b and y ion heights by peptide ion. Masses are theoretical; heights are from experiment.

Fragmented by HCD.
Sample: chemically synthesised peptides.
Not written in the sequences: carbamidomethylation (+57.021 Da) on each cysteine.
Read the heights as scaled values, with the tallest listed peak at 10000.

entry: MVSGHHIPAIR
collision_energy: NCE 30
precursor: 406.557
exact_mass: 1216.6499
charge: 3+
> 706.44,5400 = y6+
> 649.29,883 = b6+
> 569.38,3430 = y5+
> 543.81,1945 = y10++
> 512.23,182 = b5+
> 494.28,4023 = y9++
> 456.29,10000 = y4+
> 450.76,234 = y8++
> 422.25,1677 = y7++
> 359.24,498 = y3+
> 353.72,939 = y6++
> 288.20,203 = y2+
> 231.12,956 = b2+
> 228.65,454 = y4++
> 175.12,2390 = y1+
//

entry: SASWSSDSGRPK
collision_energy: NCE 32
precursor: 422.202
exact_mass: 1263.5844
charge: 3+
> 1019.49,129 = y9+
> 833.41,10000 = y8+
> 746.38,4536 = y7+
> 659.35,3442 = y6+
> 589.28,125 = y11++
> 553.76,754 = y10++
> 544.32,5532 = y5+
> 510.25,845 = y9++
> 457.29,1904 = y4+
> 417.21,2307 = y8++
> 400.27,195 = y3+
> 373.69,869 = y7++
> 330.18,417 = y6++
> 272.66,1289 = y5++
> 244.17,1257 = y2+
> 159.08,5210 = b2+
> 147.11,389 = y1+
//

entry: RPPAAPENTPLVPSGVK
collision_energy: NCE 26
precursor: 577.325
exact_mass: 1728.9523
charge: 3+
> 1243.68,35 = b12+
> 1144.61,86 = b11+
> 1140.63,38 = y11+
> 1011.58,260 = y10+
> 934.47,2805 = b9+
> 897.54,480 = y9+
> 833.43,2976 = b8+
> 796.49,10000 = y8+
> 719.38,2678 = b7+
> 699.44,1410 = y7+
> 622.34,170 = b12++
> 619.34,353 = y12++
> 590.34,43 = b6+
> 586.36,1918 = y6+
> 572.81,300 = b11++
> 516.27,244 = b10++
> 493.29,4492 = b5+
> 487.29,4443 = y5+
> 467.74,6724 = b9++
> 449.27,832 = y9++
> 422.25,445 = b4+
> 417.22,1576 = b8++
> 398.75,8511 = y8++
> 390.23,103 = y4+
> 360.20,430 = b7++
> 303.20,127 = y3+
> 295.67,888 = b6++
> 293.68,72 = y6++
> 254.16,168 = b2+
> 247.15,69 = b5++
> 246.18,36 = y2+
> 244.15,160 = y5++
> 147.11,281 = y1+
//

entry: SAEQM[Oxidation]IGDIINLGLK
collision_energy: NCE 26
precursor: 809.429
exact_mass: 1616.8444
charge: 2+
> 1471.75,55 = b14+
> 1459.78,95 = y13+
> 1358.66,69 = b13+
> 1330.74,379 = y12+
> 1301.64,414 = b12+
> 1202.68,2444 = y11+
> 1188.56,167 = b11+
> 1074.51,258 = b10+
> 1055.65,3967 = y10+
> 961.43,432 = b9+
> 942.56,10000 = y9+
> 885.54,1335 = y8+
> 848.35,373 = b8+
> 770.51,1270 = y7+
> 765.91,112 = y14++
> 733.32,210 = b7+
> 730.39,499 = y13++
> 676.30,1473 = b6+
> 665.87,1431 = y12++
> 601.84,347 = y11++
> 563.21,2473 = b5+
> 544.35,2462 = y5+
> 528.33,100 = y10++
> 430.30,879 = y4+
> 416.18,1133 = b4+
> 317.22,2294 = y3+
> 288.12,905 = b3+
> 260.20,375 = y2+
> 159.08,982 = b2+
> 147.11,626 = y1+
//

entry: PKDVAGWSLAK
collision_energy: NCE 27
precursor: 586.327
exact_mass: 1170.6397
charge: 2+
> 1074.59,1188 = y10+
> 1025.54,859 = b10+
> 954.50,659 = b9+
> 946.50,10000 = y9+
> 841.42,580 = b8+
> 831.47,2367 = y8+
> 754.39,569 = b7+
> 732.40,4202 = y7+
> 661.37,2834 = y6+
> 604.35,441 = y5+
> 568.31,588 = b6+
> 537.80,4299 = y10++
> 511.29,1541 = b5+
> 440.25,1681 = b4+
> 418.27,1350 = y4+
> 341.18,2129 = b3+
> 331.23,493 = y3+
> 226.15,5630 = b2+
> 218.15,1223 = y2+
> 147.11,1763 = y1+
//

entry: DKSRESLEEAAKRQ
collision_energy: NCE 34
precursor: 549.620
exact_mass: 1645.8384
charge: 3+
> 1074.51,879 = b9+
> 945.46,2137 = b8+
> 944.52,198 = y8+
> 831.43,2827 = y7+
> 816.42,1432 = b7+
> 750.89,637 = b13++
> 702.39,10000 = y6+
> 702.37,10000 = y12++
> 672.84,203 = b12++
> 658.85,495 = y11++
> 616.30,478 = b5+
> 573.35,6245 = y5+
> 537.76,2676 = b9++
> 516.28,385 = y9++
> 502.31,5215 = y4+
> 487.26,189 = b4+
> 473.24,2964 = b8++
> 472.76,453 = y8++
> 431.27,2358 = y3+
> 416.22,1029 = y7++
> 408.71,1288 = b7++
> 352.17,358 = b6++
> 351.70,2078 = y6++
> 303.18,1285 = y2+
> 287.18,3215 = y5++
> 251.66,774 = y4++
> 244.13,671 = b2+
> 216.14,193 = y3++
> 147.08,1025 = y1+
//

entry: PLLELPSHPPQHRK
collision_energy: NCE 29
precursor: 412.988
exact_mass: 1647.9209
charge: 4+
> 1083.58,173 = y9+
> 986.53,157 = y8+
> 899.50,174 = y7+
> 762.44,10000 = y6+
> 719.90,543 = y12++
> 665.38,2357 = y5+
> 663.36,1359 = y11++
> 598.84,1970 = y10++
> 568.33,648 = y4+
> 566.35,895 = b5+
> 542.29,7969 = y9++
> 493.77,1891 = y8++
> 453.27,5322 = b4+
> 450.25,2255 = y7++
> 440.27,778 = y3+
> 381.72,6831 = y6++
> 361.87,1891 = y9+++
> 333.20,1498 = y5++
> 324.23,2683 = b3+
> 303.21,332 = y2+
> 300.50,151 = y7+++
> 211.14,4521 = b2+
> 147.11,543 = y1+
//

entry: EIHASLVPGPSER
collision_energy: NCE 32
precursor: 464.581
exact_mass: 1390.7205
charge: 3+
> 750.41,805 = b7+
> 741.39,28 = y7+
> 651.35,2362 = b6+
> 642.32,10000 = y6+
> 575.30,113 = y11++
> 545.27,7246 = y5+
> 538.26,2766 = b5+
> 488.25,4180 = y4+
> 451.23,1630 = b4+
> 424.24,33 = b8++
> 391.19,988 = y3+
> 380.19,1960 = b3+
> 371.20,38 = y7++
> 326.18,40 = b6++
> 321.66,7974 = y6++
> 304.16,198 = y2+
> 273.14,101 = y5++
> 269.63,36 = b5++
> 244.63,1913 = y4++
> 243.13,107 = b2+
> 226.12,64 = b4++
> 175.12,1445 = y1+
//

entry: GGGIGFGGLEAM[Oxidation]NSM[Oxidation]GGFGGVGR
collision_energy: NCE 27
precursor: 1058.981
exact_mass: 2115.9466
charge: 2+
> 1628.72,4551 = y17+
> 1571.69,2812 = y16+
> 1401.59,7432 = y14+
> 1272.55,6646 = y13+
> 1201.51,4836 = y12+
> 1054.47,4863 = y11+
> 940.43,5552 = y10+
> 916.45,2510 = b11+
> 853.40,4622 = y9+
> 845.42,4553 = b10+
> 716.37,3201 = b9+
> 706.36,10000 = y8+
> 649.34,3425 = y7+
> 603.29,2296 = b8+
> 592.32,3726 = y6+
> 489.25,3982 = b6+
> 445.25,8228 = y5+
> 388.23,3826 = y4+
> 331.21,2722 = y3+
> 232.14,9629 = y2+
> 175.12,5483 = y1+
//

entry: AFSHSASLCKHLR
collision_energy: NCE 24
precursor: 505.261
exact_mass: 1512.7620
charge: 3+
> 961.42,869 = b9+
> 721.87,675 = y12++
> 713.39,747 = y5+
> 648.34,10000 = y11++
> 604.82,2316 = y10++
> 553.36,1143 = y4+
> 536.29,4519 = y9++
> 492.77,476 = y8++
> 457.26,764 = y7++
> 443.20,506 = b4+
> 425.26,1466 = y3+
> 357.20,606 = y5++
> 277.18,617 = y4++
> 219.11,1996 = b2+
> 213.13,853 = y3++
> 175.12,1055 = y1+
//